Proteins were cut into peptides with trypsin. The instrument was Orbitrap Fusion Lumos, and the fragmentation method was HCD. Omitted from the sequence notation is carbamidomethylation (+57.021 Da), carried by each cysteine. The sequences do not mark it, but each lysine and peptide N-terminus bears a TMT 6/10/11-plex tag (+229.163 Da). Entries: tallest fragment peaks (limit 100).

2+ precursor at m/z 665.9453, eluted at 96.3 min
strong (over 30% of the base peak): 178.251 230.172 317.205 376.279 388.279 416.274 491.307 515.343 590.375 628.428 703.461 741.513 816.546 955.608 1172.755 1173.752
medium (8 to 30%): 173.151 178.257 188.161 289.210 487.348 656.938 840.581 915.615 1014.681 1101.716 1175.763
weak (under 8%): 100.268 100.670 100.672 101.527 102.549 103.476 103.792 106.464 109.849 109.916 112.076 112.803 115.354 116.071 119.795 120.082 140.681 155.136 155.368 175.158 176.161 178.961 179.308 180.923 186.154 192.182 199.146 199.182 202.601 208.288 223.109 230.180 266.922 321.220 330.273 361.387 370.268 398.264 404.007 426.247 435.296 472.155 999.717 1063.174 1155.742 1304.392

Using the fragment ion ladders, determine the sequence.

A precursor at m/z 665.9453 with charge 2+ means a neutral mass of 1329.876 Da.

y ladder as read from the C-terminus, with water plus a proton (19.018) as the base:
y1 376.279: +357.261 = K(+229.16)
y2 491.307: +115.028 = D
y3 590.375: +99.068 = V
y4 703.461: +113.086 = L/I
y5 816.546: +113.085 = L/I
y6 915.615: +99.069 = V
y7 1014.681: +99.066 = V
From the final y ion to the whole peptide (MH+): 316.20 = S with the terminal +229.16

b ladder from the N-terminus, baseline proton = 1.007:
b1 317.205: +316.198 = S with the terminal +229.16
b2 416.274: +99.069 = V
b3 515.343: +99.069 = V
b4 628.428: +113.085 = L/I
b5 741.513: +113.085 = L/I
b6 840.581: +99.068 = V
b7 955.608: +115.027 = D
Beyond the last b ion, up to the whole peptide (MH+, less water): 357.26 = K(+229.16)

The spectrum matches SVVLLVDK, whose calculated mass is 1329.864 Da. These steps cannot tell L from I.

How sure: very high
Fragment assignments: tag ion = 230.172, b3 = 515.343, y1 = 376.279, b2 = 416.274, b4 = 628.428, b1 = 317.205, b5 = 741.513, b7 = 955.608, y5 = 816.546, y3 = 590.375, y4 = 703.461, y2 = 491.307, a2 = 388.279, y6 = 915.615, b6 = 840.581, a3 = 487.348, a1 = 289.210, precursor-H2O²⁺ = 656.938, y7 = 1014.681, b2-H2O = 398.264, internal VV = 199.146